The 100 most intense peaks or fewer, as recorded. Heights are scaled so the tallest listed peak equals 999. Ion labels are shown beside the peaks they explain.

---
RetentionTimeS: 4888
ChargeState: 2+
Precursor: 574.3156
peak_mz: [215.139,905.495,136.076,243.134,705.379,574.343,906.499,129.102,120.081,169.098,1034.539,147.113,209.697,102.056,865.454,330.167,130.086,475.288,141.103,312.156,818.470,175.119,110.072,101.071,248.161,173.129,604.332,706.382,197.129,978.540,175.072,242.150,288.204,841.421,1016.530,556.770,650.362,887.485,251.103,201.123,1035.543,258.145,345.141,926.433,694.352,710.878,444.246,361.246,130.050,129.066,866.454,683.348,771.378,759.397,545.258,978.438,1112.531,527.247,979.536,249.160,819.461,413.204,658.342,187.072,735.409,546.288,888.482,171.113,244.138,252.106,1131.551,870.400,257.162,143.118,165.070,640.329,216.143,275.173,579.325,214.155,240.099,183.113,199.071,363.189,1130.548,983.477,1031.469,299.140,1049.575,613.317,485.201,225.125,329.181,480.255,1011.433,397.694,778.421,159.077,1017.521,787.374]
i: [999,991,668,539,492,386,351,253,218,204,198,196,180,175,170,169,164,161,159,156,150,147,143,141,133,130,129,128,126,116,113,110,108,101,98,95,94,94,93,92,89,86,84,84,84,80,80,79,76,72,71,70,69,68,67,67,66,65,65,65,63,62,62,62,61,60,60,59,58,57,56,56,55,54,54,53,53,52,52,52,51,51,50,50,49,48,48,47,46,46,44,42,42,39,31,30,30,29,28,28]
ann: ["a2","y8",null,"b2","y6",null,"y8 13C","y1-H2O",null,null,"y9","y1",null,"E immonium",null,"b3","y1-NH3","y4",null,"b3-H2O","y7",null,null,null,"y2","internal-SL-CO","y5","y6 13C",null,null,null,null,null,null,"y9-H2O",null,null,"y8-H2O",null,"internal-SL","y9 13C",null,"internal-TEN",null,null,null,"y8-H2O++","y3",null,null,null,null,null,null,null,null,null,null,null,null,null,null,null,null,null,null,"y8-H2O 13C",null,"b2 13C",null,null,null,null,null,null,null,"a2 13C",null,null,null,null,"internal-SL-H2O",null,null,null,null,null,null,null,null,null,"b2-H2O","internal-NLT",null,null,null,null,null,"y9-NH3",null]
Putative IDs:
1. LQ(deam)SLTENLTK, probability 99%
Modified residues: deamidation on Q2; Monoisotopic mass: 1146.6132 Da; Error: +3.0 ppm; Explained intensity: 51%; Neutral mass: 1146.617 Da

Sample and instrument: Sample: Homo sapiens. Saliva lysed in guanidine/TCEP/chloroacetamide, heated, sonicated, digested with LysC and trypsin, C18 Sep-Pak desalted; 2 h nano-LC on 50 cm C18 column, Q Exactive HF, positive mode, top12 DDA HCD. The digesting enzyme was trypsin. Precursor fragmentation: HCD.